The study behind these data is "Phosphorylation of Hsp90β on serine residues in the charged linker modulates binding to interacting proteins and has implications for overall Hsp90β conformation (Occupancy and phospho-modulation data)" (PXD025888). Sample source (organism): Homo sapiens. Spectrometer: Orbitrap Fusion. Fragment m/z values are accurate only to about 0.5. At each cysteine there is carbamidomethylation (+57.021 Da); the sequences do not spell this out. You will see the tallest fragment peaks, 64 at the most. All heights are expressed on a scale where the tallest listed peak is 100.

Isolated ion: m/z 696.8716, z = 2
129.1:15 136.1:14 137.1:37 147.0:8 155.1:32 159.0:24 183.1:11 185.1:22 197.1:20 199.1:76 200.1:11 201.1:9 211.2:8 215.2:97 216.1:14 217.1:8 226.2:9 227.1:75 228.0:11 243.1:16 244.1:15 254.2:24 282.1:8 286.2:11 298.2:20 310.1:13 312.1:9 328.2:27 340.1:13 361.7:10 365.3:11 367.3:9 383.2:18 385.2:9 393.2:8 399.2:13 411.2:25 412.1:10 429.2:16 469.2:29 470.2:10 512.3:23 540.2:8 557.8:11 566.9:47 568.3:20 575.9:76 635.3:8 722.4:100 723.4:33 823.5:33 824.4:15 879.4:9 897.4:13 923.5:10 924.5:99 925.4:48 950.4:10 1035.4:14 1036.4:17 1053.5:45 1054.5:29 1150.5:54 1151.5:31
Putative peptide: EIPETTPIEEVK(+8) (prob. 0.99)
Modifications: a heavy SILAC label on K12; Elemental formula: C55[13C]6H101N11[15N]2O23; Calculated mass: 1391.7275 Da; Precursor mass error: +0.8 ppm; Intensity explained: 56%; Cleavages seen: 9 of 11; Protein: La-related protein 4 (LARP4, Q71RC2); Protein positions: 205-216; Observed mass: 1391.729 Da; Order not shown by the fragments: E1-I2, P7-I8
Fragment annotation:
137.1,y1-H2O
155.1,y1
215.2,a2
243.1,b2
254.2,y2
312.1,a3
340.1,b3
361.7,y6²⁺
383.2,y3
469.2,b4
470.2,b4 13C
512.3,y4
575.9,y10²⁺
722.4,y6
723.4,y6 13C
823.5,y7
824.4,y7 13C
924.5,y8
925.4,y8 13C
1053.5,y9
1054.5,y9 13C
1150.5,y10
1151.5,y10 13C